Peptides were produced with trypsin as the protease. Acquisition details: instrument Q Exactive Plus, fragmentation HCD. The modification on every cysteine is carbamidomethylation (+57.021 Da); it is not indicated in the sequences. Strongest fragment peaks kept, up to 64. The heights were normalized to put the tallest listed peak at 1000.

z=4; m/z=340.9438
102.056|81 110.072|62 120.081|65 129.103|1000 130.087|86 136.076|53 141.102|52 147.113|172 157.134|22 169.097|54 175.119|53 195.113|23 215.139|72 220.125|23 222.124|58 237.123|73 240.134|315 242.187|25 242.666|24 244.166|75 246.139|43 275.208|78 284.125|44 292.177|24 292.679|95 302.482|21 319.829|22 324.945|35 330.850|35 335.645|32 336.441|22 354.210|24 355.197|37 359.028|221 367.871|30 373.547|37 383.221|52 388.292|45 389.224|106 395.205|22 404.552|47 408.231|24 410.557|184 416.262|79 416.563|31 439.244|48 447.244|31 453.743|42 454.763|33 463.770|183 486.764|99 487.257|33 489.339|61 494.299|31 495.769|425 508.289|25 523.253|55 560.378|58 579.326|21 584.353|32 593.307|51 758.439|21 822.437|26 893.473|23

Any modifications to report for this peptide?
Yes. Mods: oxidation on M7.

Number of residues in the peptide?
The peptide has 12 residues.

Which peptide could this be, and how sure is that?
LEKPADM[Oxidation]ATIKK
Match probability: 99%

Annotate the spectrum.
y1-H2O at 129.103; y9^2+ at 495.769; y9-CH4SO^2+ at 463.770; y1 at 147.113; y9-H2O^2+ at 486.764; y1-NH3 at 130.087; immonium E at 102.056; y2 at 275.208; a2 at 215.139; y4 at 489.339; y5 at 560.378; y3 at 388.292; internal PAD at 284.125; internal EKP at 355.197; y10^3+ at 373.547; y9^3+ at 330.850; p-CH4SO^4+ at 324.945; y9-NH3^2+ at 487.257; y8^2+ at 447.244; y11^3+ at 416.563; y7 at 822.437; y6^2+ at 354.210; y8 at 893.473; p-H2O^4+ at 336.441; y7-CH4SO at 758.439

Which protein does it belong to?
Glyceraldehyde-3-phosphate dehydrogenase (WBGene00102337, A0A2A6CVU0, Pristionchus pacificus), residues 255 to 266.

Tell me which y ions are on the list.
y1, y2, y3, y4, y5, y6, y7, y8, y9, y10 and y11.

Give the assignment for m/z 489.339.
m/z 489.339 is identified as y4, representing the last 4 residues (TIKK), charge 1+.